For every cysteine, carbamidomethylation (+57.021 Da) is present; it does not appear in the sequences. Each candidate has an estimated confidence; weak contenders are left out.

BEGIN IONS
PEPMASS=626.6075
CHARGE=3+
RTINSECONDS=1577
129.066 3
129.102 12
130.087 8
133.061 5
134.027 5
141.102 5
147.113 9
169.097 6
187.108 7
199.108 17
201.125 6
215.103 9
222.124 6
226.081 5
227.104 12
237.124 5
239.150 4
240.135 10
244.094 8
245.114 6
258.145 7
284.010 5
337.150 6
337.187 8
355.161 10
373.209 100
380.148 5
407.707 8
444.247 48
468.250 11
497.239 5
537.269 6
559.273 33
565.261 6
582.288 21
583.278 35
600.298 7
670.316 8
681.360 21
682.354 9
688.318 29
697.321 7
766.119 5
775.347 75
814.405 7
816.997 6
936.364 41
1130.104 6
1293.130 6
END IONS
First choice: QKDIDVDQ[+0.9840]CSEDAPEK
Estimated confidence: 98%
Mods: deamidation on Q8 | Monoisotopic mass: 1876.7997 Da | Mass error: +0.5 ppm | Share of listed intensity explained: 73% | Bonds covered: 8 of 15 | Protein: Delayed-rectifier potassium channel regulatory subunit KCNS3 (KCNS3, Q9BQ31) | Organism: Homo sapiens | Measured neutral mass: 1876.801 Da | Order not shown by the fragments: Q1-D5, V6-D7, Q8-C9, P14-E15
Fragment annotation: y1-H2O = 129.102 | y1-NH3 = 130.087 | internal AP-CO = 141.102 | y1 = 147.113 | internal AP = 169.097 | y3^2+ = 187.108 | internal PE-CO = 199.108 | internal DV = 215.103 | internal PE = 227.104 | b2-H2O = 239.150 | b2-NH3 = 240.135 | y2-H2O = 258.145 | b3-NH3 = 355.161 | y3 = 373.209 | y4 = 444.247 | b4-NH3 = 468.250 | y5 = 559.273 | b5-H2O = 582.288 | b5-NH3 = 583.278 | b5 = 600.298 | b6-H2O = 681.360 | y6 = 688.318 | y7 = 775.347 | b7 = 814.405

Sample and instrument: Species of origin: Homo sapiens. Enzyme used for proteolysis: trypsin. The method of fragmentation was HCD.